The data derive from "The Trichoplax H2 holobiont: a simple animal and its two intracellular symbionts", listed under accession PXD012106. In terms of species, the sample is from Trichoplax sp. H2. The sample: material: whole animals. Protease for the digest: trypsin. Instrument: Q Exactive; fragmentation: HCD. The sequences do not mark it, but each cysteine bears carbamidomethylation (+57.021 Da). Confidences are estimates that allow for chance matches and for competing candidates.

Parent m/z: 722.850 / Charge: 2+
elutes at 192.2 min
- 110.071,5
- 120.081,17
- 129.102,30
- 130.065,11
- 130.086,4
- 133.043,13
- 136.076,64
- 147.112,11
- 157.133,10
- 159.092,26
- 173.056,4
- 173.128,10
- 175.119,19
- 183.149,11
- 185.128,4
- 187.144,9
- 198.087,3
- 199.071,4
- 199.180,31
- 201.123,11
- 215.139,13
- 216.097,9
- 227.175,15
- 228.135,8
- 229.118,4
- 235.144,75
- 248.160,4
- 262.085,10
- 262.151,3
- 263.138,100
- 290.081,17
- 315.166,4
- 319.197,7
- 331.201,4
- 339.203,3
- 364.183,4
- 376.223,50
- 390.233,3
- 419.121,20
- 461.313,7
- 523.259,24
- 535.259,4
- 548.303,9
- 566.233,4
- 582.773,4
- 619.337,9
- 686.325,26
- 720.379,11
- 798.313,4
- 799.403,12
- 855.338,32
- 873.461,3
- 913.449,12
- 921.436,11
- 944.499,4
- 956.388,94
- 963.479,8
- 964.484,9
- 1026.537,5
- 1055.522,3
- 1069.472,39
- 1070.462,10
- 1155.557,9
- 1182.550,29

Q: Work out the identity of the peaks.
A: 120.081: Imm-F | 133.043: Imm-C(cam) | 136.076: Imm-Y | 175.119: y1 | 187.144: int IT-CO | 199.180: int LI-CO | 215.139: int IT | 227.175: int LI | 235.144: a2 | 263.138: b2 | 376.223: b3 | 523.259: y5 | 582.773: y11-H2O++ | 798.313: y7 | 855.338: y8 | 956.388: y9 | 1069.472: y10 | 1182.550: y11

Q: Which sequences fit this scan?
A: YVLITGCDSGFGR
Posterior probability: 0.99
Likely interfering peptide: VSDKIECAANLGWTAGTAATK, 3+, precursor 722.03. Ions: 147.112: y1 | 248.160: y2 | 319.197: y3 | 390.233: y4 | 548.303: y6 | 619.337: y7